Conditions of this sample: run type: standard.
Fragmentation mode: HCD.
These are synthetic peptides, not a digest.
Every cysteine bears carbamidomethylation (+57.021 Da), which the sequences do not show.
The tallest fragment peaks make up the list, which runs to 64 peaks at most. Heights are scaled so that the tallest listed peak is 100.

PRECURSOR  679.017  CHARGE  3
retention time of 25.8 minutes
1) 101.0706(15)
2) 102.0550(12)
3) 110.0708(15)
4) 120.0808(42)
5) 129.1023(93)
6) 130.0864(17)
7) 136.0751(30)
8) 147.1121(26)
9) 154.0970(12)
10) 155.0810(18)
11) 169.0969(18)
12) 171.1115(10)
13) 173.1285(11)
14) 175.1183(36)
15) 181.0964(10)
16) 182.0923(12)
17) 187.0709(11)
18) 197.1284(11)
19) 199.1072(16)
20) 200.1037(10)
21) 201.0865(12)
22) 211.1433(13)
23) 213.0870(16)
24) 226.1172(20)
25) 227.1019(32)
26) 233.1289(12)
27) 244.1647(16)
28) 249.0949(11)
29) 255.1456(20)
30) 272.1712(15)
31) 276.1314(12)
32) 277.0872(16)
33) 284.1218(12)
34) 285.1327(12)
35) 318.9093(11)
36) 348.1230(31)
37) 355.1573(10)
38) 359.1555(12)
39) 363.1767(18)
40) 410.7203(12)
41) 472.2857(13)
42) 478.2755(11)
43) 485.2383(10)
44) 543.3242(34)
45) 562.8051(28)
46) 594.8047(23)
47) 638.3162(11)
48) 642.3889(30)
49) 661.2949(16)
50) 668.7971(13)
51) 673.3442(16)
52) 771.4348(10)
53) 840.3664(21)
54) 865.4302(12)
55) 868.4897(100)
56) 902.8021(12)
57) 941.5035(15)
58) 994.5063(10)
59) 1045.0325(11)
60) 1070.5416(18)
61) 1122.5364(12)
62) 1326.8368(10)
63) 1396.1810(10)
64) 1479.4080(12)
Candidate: QAKPQHFQSDPEVASLPR (prob. 99%)
Modifications: none
Monoisotopic mass: 2034.0283 Da
Bonds covered: 10 of 17
Assigned peaks: 175.1183 -> y1 | 272.1712 -> y2 | 472.2857 -> y4 | 543.3242 -> y5 | 642.3889 -> y6 | 771.4348 -> y7 | 868.4897 -> y8 | 1070.5416 -> y10 | 673.3442 -> y12++ | 200.1037 -> b2 | 255.1456 -> y2-NH3 | 182.0923 -> b2-H2O | 101.0706 -> a1 | 363.1767 -> int(PQH) | 102.0550 -> imm(E) | 110.0708 -> imm(H) | 120.0808 -> imm(F)